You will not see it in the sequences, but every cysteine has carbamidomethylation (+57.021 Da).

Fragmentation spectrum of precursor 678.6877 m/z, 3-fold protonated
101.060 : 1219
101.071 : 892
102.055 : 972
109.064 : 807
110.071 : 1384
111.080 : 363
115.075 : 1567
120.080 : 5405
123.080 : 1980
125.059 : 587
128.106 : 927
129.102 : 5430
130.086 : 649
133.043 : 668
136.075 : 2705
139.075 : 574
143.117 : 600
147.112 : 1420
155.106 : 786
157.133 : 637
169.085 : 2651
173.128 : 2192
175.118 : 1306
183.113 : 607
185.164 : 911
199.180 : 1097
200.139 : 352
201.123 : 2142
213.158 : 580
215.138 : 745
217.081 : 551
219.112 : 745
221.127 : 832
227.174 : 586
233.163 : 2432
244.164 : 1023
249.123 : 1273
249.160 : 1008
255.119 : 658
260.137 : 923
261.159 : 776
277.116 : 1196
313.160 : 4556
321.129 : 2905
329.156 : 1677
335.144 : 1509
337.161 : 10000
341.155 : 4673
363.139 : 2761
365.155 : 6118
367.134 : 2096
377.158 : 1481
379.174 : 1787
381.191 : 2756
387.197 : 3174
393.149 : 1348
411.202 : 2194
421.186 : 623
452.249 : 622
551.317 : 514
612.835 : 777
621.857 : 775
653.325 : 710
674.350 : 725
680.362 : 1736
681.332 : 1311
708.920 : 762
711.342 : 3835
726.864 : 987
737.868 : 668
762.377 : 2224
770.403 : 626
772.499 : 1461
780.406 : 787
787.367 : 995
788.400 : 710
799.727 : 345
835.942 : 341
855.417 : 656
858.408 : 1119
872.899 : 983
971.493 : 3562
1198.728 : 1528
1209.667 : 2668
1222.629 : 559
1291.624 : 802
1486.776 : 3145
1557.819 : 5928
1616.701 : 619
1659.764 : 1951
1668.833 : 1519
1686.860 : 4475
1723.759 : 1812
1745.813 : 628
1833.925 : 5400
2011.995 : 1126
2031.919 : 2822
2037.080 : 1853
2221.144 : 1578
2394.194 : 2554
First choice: VTFEADENENITVVKGIR
Estimated probability: 90%
Not ruled out: -
Formula: C88H144N24O31
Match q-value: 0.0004
Neutral mass: 2033.041 Da
Order taken from the database: V1-T2, D6-E7, N8-I11, T12-I17
Interpreted peaks: 102.06 imm(E); 120.08 imm(F); 173.13 a2+; 175.12 y1+; 183.11 b2-H2O+; 201.12 b2+; 621.86 y11++; 770.40 y14-H2O++; 772.50 y7+; 1486.78 y13+; 1557.82 y14+; 1668.83 y15-H2O+; 1686.86 y15+; 1833.93 y16+

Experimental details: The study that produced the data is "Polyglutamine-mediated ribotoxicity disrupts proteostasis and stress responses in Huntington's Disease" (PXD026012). Organisms in this study: Homo sapiens and Mus musculus. Recorded for this sample: method: HCD, Orbitrap MS/MS peak list (MaxQuant). Proteolytic enzyme: trypsin. Processing: isotope clusters collapsed and converted to charge 1; other peaks left as measured.